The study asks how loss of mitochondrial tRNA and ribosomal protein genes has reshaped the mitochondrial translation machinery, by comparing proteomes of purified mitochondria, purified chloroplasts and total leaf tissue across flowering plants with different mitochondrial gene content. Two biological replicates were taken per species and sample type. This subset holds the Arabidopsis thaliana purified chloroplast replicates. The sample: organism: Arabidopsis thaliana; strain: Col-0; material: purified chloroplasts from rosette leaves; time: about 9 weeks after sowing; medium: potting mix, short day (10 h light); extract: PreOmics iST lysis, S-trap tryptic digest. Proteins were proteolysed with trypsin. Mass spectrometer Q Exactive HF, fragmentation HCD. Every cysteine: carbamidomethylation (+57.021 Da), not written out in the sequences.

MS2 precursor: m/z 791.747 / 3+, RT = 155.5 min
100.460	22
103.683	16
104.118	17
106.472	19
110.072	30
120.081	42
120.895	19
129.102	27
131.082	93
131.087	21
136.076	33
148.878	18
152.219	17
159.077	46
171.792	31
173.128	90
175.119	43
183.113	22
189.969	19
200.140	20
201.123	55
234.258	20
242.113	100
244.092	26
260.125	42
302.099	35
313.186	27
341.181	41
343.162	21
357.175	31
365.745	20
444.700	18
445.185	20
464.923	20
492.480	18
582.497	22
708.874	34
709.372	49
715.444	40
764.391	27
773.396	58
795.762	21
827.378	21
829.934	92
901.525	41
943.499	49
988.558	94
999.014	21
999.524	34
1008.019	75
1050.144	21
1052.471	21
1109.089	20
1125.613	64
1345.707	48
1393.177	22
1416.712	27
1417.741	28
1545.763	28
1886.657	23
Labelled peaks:
175.119 → y1
715.444 → y6
901.525 → y7
988.558 → y8
1125.613 → y9
1345.707 → y11
708.874 → y12 2+
1545.763 → y13
773.396 → y13 2+
829.934 → y14 2+
943.499 → y16 2+
1008.019 → y17 2+
159.077 → b2
260.125 → b3
764.391 → y13-H2O 2+
999.014 → y17-H2O 2+
242.113 → b3-H2O
341.181 → b4-H2O
131.082 → a2
173.128 → int. TV-CO
183.113 → int. TV-H2O
201.123 → int. TV
244.092 → int. EN
343.162 → int. VEN
357.175 → int. ENL
445.185 → int. GYHS
110.072 → immonium H
136.076 → immonium Y
709.372 → y12 2+ iso1
999.524 → y17-H2O 2+ iso1
Call: SATVENLIEAGYHSWSNLLLR (99%)
PTMs: none; Elemental formula: C106H165N29O33; Intensity explained: 68%; Precursor neutral mass: 2372.219 Da